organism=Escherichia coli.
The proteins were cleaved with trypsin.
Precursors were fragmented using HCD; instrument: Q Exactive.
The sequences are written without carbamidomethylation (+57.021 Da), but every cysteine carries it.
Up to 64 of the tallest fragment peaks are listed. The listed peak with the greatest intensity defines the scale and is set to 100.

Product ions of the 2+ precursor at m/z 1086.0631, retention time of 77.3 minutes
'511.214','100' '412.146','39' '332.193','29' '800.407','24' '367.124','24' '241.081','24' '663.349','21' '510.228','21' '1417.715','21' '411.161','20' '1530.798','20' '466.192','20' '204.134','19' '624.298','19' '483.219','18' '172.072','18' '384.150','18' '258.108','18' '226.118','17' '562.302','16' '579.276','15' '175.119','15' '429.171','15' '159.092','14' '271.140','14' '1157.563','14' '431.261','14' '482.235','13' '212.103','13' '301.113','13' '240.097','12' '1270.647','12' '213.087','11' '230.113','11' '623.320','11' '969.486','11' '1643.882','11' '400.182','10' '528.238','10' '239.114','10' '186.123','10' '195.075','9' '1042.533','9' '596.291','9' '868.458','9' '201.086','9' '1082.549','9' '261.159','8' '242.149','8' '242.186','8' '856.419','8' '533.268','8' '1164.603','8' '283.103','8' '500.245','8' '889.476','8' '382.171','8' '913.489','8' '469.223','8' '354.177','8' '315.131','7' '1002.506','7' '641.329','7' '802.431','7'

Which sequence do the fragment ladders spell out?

Given a precursor m/z of 1086.0631 and a charge of 2+, the neutral mass equals 2170.112 Da.

Stepping through the y ions from the C-terminus, beginning from water plus a proton (19.018):
y2 204.134: +185.116 = a gap (could be G + K, in either order)
y? 332.193: +128.059 = a gap (could be Q, or A + G, in either order)
y? 431.261: +99.068 = V
y? 562.302: +131.041 = M
y? 663.349: +101.047 = T
y? 800.407: +137.058 = H
y? 913.489: +113.082 = L/I
y? 1042.533: +129.044 = E
y? 1157.563: +115.030 = D
y? 1270.647: +113.084 = L/I
y? 1417.715: +147.068 = F
y? 1530.798: +113.083 = L/I
y? 1643.882: +113.084 = L/I
Beyond the last y ion, up to the whole peptide (MH+): 527.24 = a gap (residues unknown)

b ions read from the N-terminal end; the starting point is a proton (1.007):
b2 258.108: +257.101 = a gap (could be A + W, or C(+57.02) + P, or E + Q, in either order)
b3 315.131: +57.023 = G
b4 429.171: +114.040 = N
b5 528.238: +99.067 = V
b6 641.329: +113.091 = L/I

What the steps support is [gap 257.101]GNVLLFLDELHTMV[gap 128.059][gap 185.116]; they leave the rest open. L is written for L/I.

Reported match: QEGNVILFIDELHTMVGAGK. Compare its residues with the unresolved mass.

257.101 = QE (calculated 257.101)
128.059 = GA (calculated 128.059)
185.116 = GK (calculated 185.116)
Total: 2170.109 Da calculated, 2170.112 Da from the precursor.

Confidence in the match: very strong, 99%
Annotated peaks: 172.072 int(GN), 186.123 y2-H2O, 204.134 y2, 230.113 a2, 239.114 int(HT), 240.097 b2-H2O, 241.081 b2-NH3, 258.108 b2, 261.159 int(LF), 271.140 int(GNV), 283.103 int(EGN-H2O), 301.113 int(EGN), 315.131 b3, 332.193 y4, 400.182 int(EGNV), 411.161 b4-H2O, 412.146 b4-NH3, 429.171 b4, 431.261 y5, 469.223 int(HTMV), 500.245 a5, 510.228 b5-H2O, 511.214 b5-NH3, 528.238 b5, 562.302 y6, 623.320 b6-H2O, 624.298 b6-NH3, 641.329 b6, 663.349 y7, 800.407 y8, 913.489 y9, 1042.533 y10, 1157.563 y11, 1270.647 y12, 1417.715 y13, 1530.798 y14, 1643.882 y15